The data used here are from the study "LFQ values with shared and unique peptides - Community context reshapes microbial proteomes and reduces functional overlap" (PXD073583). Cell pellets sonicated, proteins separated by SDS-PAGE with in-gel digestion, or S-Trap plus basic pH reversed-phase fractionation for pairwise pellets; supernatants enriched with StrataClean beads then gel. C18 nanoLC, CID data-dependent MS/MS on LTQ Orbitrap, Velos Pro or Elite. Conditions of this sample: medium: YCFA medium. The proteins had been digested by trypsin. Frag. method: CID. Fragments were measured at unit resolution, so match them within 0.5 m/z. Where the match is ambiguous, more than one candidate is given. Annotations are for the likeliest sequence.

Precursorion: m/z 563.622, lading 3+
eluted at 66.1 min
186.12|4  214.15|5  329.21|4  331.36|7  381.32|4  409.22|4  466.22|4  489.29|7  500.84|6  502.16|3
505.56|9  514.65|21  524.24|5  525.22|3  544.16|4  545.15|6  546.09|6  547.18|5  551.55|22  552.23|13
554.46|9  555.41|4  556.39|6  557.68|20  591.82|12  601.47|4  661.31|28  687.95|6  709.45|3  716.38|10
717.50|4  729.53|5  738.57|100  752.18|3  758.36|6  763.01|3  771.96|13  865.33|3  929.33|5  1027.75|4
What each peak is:
489.29 y4
661.31 y6
331.36 y6++
409.22 y8++
929.33 b8
505.56 b9-H2O++
556.39 b10-H2O++
591.82 b11-H2O++
763.01 b14-H2O++
214.15 a2
771.96 b14++ or y14-H2O++
557.68 parent-H2O+++
Putative peptide: QITWDLDGVTADQVK
Est. probability: 90%
Modified residues: none
Calculated monoisotopic mass: 1687.8417 Da
Matched intensity: 30%
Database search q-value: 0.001
Protein match: Triosephosphate isomerase (tpiA, A0A1M6EEZ5)
Location: 146-160